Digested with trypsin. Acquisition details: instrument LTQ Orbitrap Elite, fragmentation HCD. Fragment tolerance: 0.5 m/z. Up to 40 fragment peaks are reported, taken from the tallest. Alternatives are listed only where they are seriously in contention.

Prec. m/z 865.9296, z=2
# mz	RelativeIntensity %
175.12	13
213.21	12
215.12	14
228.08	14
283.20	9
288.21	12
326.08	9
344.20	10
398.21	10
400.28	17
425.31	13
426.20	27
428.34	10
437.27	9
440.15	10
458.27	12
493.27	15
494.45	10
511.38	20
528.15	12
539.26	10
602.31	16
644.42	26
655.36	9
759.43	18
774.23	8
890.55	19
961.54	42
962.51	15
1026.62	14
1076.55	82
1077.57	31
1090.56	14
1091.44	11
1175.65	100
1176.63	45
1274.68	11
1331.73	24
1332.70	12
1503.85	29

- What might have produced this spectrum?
  LNGDGVVDAMDWAVLR, probability 0.99

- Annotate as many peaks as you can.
  1175.65 is y10; 1076.55 is y9; 1176.63 is y10 iso1; 961.54 is y8; 1077.57 is y9 iso1; 1503.85 is y14; 644.42 is y5; 1331.73 is y12; 890.55 is y7; 759.43 is y6; 400.28 is b4; 962.51 is y8 iso1; 228.08 is b2; 175.12 is y1; 458.27 is y4; 1332.70 is y12 iso1; 288.21 is y2; 1274.68 is y11; 440.15 is b5-NH3; 539.26 is b6-NH3; 655.36 is b7

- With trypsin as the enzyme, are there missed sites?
  None present.

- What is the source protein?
  cellulase (Ccel_1298, B8I0S8, Ruminiclostridium cellulolyticum), residues 452 to 467.

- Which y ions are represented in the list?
  y1, y2, y4, y5, y6, y7, y8, y9, y10, y11, y12 and y14.

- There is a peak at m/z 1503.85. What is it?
  What appears at m/z 1503.85 is y14, namely the last 14 residues (GDGVVDAMDWAVLR), charge 1+.